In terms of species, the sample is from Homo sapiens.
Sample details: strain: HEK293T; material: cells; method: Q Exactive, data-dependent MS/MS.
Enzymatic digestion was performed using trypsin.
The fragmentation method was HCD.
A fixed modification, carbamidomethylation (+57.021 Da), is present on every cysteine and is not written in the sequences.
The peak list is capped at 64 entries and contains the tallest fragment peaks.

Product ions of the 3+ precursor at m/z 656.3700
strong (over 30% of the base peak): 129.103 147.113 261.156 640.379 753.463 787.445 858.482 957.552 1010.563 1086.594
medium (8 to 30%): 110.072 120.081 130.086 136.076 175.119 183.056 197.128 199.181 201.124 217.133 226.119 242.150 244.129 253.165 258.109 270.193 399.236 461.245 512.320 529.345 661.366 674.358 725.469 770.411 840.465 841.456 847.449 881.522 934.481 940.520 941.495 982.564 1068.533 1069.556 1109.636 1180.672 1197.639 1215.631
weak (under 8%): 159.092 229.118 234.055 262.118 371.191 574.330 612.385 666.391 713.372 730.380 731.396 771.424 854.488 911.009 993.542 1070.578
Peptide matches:
#1 LRELQLQEVALRQENK: good
Calculated mass: 1966.0960 Da | Matched intensity: 76% | Bonds covered: 12 of 15 | Source protein: DDB1- and CUL4-associated factor 1 (DCAF1, Q9Y4B6) | Position in protein: 179-194 | Observed mass: 1966.088 Da | Order not fixed by the main ion series: L1-R2, R12-E14
Interpreted peaks: 129.103 = y1-H2O | 130.086 = y1-NH3 | 147.113 = y1 | 201.124 = EV-CO internal | 229.118 = EV internal | 242.150 = LQ internal | 244.129 = y2-NH3 | 253.165 = b2-NH3 | 258.109 = QE internal | 261.156 = y2 | 270.193 = b2 | 371.191 = ELQ internal | 399.236 = b3 | 512.320 = b4 | 612.385 = a5 | 640.379 = b5 | 674.358 = y5 | 725.469 = a6 | 753.463 = b6 | 770.411 = y6-NH3 | 787.445 = y6 | 840.465 = y7-H2O | 841.456 = y7-NH3 | 858.482 = y7 | 881.522 = b7 | 911.009 = b15++ | 940.520 = y8-NH3 | 957.552 = y8 | 982.564 = a8 | 993.542 = b8-NH3 | 1010.563 = b8 | 1086.594 = y9 | 1109.636 = b9 | 1180.672 = b10